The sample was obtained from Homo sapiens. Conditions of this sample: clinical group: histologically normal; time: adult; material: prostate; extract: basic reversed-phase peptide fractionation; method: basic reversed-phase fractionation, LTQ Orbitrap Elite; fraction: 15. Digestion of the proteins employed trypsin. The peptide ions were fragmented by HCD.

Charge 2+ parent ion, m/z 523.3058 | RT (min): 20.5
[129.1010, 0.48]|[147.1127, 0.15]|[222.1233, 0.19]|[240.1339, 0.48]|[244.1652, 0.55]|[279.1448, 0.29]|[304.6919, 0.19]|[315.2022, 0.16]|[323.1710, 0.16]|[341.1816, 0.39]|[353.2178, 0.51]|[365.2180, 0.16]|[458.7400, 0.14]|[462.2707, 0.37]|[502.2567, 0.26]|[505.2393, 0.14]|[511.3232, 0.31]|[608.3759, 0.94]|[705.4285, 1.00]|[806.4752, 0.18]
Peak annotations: 147.11 [y1] | 244.17 [y2] | 315.20 [y3] | 511.32 [y5] | 608.38 [y6] | 304.69 [y6^2] | 705.43 [y7] | 353.22 [y7^2] | 806.48 [y8] | 240.13 [b2] | 341.18 [b3] | 129.10 [y1-H2O] | 222.12 [b2-H2O] | 323.17 [b3-H2O] | 365.22 [internal PPVA] | 462.27 [internal PPPVA]
Shortlist: {"(pyro)-QKTPPPVAPK": 0.99}
Formula: C49H80N12O13
Calculated monoisotopic mass: 1044.5968 Da
Explained intensity: 88%
Protein: Synaptopodin-2 (SYNPO2, Q9UMS6)
Protein positions: 753-762
Organism: Homo sapiens
Precursor neutral mass: 1044.597 Da